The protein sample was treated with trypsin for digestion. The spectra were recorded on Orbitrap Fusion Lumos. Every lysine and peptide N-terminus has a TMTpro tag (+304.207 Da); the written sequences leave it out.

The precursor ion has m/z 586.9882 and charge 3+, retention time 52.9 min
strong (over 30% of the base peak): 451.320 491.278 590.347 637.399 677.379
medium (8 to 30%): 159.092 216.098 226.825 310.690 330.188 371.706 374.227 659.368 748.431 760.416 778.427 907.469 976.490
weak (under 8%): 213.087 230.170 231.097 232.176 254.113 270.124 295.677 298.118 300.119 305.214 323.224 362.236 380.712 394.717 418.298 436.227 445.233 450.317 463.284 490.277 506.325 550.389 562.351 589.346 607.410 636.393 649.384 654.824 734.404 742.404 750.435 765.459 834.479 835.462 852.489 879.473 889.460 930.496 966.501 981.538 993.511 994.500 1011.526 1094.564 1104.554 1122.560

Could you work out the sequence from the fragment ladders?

The precursor, m/z 586.9882 with charge state 3+, has neutral mass 1757.943 Da.

From a start of water plus a proton (19.018), the y ions read from the C-terminal end:
y1 451.320: +432.302 = K(+304.21)
y2 637.399: +186.079 = W
y3 765.459: +128.060 = Q
y4 852.489: +87.030 = S
y5 981.538: +129.049 = E
Intact peptide (MH+) less the final y ion: 777.41 = residues not identified by this step

b ladder (N-terminus first), start = proton (1.007):
b1 362.236: +361.229 = G with the terminal +304.21
b2 491.278: +129.042 = E
b3 590.347: +99.069 = V
b4 677.379: +87.032 = S
b5 778.427: +101.048 = T
b6 907.469: +129.042 = E
b7 994.500: +87.031 = S
b8 1122.560: +128.060 = Q
Beyond the last b ion, up to the whole peptide (MH+, less water): 618.38 = a mass that would fit K(+304.21) + W

The matching peptide is GEVSTESQWK; 1757.945 Da is its calculated mass.

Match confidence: almost certain
Identified fragments: 451.320 y1+ +K, 637.399 y2+ +W, 765.459 y3+ +Q, 852.489 y4+ +S, 981.538 y5+ +E, 362.236 b1+ +G, 491.278 b2+ +E, 590.347 b3+ +V, 677.379 b4+ +S, 778.427 b5+ +T, 907.469 b6+ +E, 994.500 b7+ +S, 1122.560 b8+ +Q, 310.690 y2-NH3++, 748.431 y3-NH3+, 834.479 y4-H2O+, 835.462 y4-NH3+, 659.368 b4-H2O+, 760.416 b5-H2O+, 889.460 b6-H2O+, 976.490 b7-H2O+, 1104.554 b8-H2O+, 463.284 a2+, 562.351 a3+, 649.384 a4+, 750.435 a5+, 879.473 a6+, 966.501 a7+, 1094.564 a8+, 213.087 internal TE-H2O, 216.098 internal SQ, 231.097 internal TE, 159.092 imm(W), 305.214 cleaved tag